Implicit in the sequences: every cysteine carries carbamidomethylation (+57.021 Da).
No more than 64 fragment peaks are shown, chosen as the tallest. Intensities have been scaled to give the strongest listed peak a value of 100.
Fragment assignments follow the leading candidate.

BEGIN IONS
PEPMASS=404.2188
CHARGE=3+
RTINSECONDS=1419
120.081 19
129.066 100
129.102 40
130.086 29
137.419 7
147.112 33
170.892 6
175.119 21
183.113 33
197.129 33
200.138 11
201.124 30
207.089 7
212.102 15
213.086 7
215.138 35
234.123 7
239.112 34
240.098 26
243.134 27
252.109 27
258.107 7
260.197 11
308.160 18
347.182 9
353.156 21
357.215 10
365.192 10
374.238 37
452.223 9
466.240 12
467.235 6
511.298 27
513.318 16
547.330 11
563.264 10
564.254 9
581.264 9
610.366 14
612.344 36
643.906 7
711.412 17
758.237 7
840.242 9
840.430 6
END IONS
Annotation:
- y1-H2O, 129.10
- y1-NH3, 130.09
- y1, 147.11
- b2-H2O, 240.10
- b2, 258.11
- y2, 260.20
- internal-THN, 353.16
- y3-NH3, 357.22
- internal-HNL, 365.19
- y3, 374.24
- internal-VTHN, 452.22
- internal-THNL, 466.24
- y4, 511.30
- y5, 612.34
- y6, 711.41
Best hit: EQLEVTHNLK
Probability: 99%
Monoisotopic mass: 1209.6354 Da
Error: -0.6 ppm
Share of listed intensity explained: 37%
Bonds covered: 7 of 9
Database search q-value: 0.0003
Measured neutral mass: 1209.635 Da
Residues the ladder does not order: E1-Q2, L3-E4

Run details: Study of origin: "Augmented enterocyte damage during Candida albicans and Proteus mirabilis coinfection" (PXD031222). Species listed for the study: Candida albicans and Proteus mirabilis HI4320. Experimental condition: strain: HI4320; medium: KBM cell culture medium; treatment: none (unconditioned medium); time: 5 h. Peptides were produced with trypsin as the protease. What were the spectra measured on? Q Exactive HF.